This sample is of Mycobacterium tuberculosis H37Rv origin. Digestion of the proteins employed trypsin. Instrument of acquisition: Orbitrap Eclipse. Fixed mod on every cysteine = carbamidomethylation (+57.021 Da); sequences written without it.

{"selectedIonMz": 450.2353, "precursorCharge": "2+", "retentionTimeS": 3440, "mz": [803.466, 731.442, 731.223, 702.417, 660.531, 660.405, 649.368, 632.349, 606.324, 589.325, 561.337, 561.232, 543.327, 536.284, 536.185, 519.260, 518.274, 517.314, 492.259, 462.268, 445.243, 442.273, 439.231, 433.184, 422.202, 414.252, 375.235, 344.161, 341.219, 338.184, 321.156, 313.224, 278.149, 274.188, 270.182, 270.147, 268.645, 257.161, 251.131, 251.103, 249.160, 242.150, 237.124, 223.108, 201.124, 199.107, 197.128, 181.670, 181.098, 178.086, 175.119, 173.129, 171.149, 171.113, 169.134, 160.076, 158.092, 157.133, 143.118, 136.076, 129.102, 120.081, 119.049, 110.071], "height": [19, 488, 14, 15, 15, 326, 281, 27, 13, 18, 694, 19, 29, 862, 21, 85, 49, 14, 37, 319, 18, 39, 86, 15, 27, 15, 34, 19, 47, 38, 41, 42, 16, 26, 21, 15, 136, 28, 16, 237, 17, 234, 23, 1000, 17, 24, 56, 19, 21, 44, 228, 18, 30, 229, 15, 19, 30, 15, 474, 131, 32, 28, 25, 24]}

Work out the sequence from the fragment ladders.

The 2+ precursor ion, m/z 450.2353, has neutral mass 898.456 Da.

With water plus a proton (19.018) as the starting point, the y ladder from the C-terminus reads:
y1 175.119: +156.101 = R
y2 338.184: +163.065 = Y
y3 439.231: +101.047 = T
y4 536.284: +97.053 = P
y5 649.368: +113.084 = L/I
Delta mass, final y ion to intact peptide (MH+): 250.10 = maybe S + Y; order not shown

So far the sequence reads <250.10>LPTYR, with masses in place of the unread parts. L is written for L/I.

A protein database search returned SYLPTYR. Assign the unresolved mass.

SY accounts for the 250.10 gap (calc. 250.095).
Its calculated mass is 898.455 Da, and the precursor gives 898.456.

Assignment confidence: secure, 99%
Fragment assignments: Imm-Y (136.076), y1-NH3 (158.092), internal PT-CO (171.113), y1 (175.119), internal PT-H2O (181.098), internal PT (199.107), a2 (223.108), b2 (251.103), y4 2+ (268.645), y2-NH3 (321.156), y2 (338.184), y3-NH3 (422.202), y3 (439.231), y4-H2O (518.274), y4-NH3 (519.260), y4 (536.284), y5 (649.368)